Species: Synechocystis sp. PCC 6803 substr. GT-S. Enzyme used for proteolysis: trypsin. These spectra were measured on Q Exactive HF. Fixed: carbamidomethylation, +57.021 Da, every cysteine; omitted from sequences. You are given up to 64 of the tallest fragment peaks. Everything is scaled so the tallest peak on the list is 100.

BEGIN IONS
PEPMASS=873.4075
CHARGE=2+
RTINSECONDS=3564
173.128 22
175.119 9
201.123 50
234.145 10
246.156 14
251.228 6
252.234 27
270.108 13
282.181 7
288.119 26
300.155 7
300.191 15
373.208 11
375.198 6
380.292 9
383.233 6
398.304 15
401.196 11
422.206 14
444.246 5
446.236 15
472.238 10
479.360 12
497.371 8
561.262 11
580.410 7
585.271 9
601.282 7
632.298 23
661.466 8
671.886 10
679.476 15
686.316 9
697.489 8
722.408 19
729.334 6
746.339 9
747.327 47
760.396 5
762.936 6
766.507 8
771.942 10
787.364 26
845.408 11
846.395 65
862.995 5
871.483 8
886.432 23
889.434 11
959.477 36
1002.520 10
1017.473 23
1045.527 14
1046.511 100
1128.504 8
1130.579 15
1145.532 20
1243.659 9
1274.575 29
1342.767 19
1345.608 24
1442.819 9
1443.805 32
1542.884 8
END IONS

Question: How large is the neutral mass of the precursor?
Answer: 1744.800 Da, which is the difference m/z − 1.00728 multiplied by 2.

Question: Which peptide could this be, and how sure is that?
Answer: ATDLAEQMVTTYGMSK
Probability correct: 0.99

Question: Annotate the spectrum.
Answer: 234.145: y2, 270.108: b3-H2O, 288.119: b3, 300.155: DLA internal, 422.206: y4, 444.246: a5, 472.238: b5, 585.271: y5, 601.282: b6, 686.316: y6, 729.334: b7, 787.364: y7, 886.432: y8, 1017.473: y9, 1128.504: y10-NH3, 1145.532: y10, 1274.575: y11, 1345.608: y12
Likely also present: LSVAEIQLENGDISVR [z=2] - 175.119: y1, 201.123: b2, 300.191: b3, 760.396: y7, 889.434: y8, 1002.520: y9, 1130.579: y10, 1243.659: y11